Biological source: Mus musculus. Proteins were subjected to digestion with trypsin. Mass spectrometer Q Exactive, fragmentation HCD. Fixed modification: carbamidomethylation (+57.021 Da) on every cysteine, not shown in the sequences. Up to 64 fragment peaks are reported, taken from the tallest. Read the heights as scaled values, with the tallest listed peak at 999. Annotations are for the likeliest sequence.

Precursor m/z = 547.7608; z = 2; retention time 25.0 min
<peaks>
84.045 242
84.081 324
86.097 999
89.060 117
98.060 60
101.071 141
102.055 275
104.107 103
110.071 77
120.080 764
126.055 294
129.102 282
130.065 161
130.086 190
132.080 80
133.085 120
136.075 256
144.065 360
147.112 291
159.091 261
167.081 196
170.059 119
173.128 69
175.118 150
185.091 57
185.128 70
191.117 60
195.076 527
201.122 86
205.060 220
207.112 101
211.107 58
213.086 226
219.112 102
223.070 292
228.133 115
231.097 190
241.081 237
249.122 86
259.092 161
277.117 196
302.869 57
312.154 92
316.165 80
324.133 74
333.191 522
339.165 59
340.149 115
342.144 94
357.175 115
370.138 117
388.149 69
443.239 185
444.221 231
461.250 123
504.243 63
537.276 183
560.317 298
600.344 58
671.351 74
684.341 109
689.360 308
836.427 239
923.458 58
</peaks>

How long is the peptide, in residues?
The peptide has 8 residues.

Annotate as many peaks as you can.
147.112 (y1) | 333.191 (y2) | 461.250 (y3) | 560.317 (y4) | 689.360 (y5) | 836.427 (y6) | 923.458 (y7) | 259.092 (b2) | 129.102 (y1-H2O) | 130.086 (y1-NH3) | 316.165 (y2-NH3) | 443.239 (y3-H2O) | 444.221 (y3-NH3) | 671.351 (y5-H2O) | 241.081 (b2-H2O) | 388.149 (b3-H2O) | 144.065 (a1) | 231.097 (a2) | 339.165 (int. EVQ-H2O) | 357.175 (int. EVQ) | 504.243 (int. FEVQ) | 84.045 (immonium E-H2O) | 84.081 (immonium K-NH3) | 101.071 (immonium Q) | 102.055 (immonium E) | 120.080 (immonium F) | 159.091 (immonium W)

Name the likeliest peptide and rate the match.
(+42.01)-ESFEVQWK [90%]

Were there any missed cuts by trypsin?
No site was missed.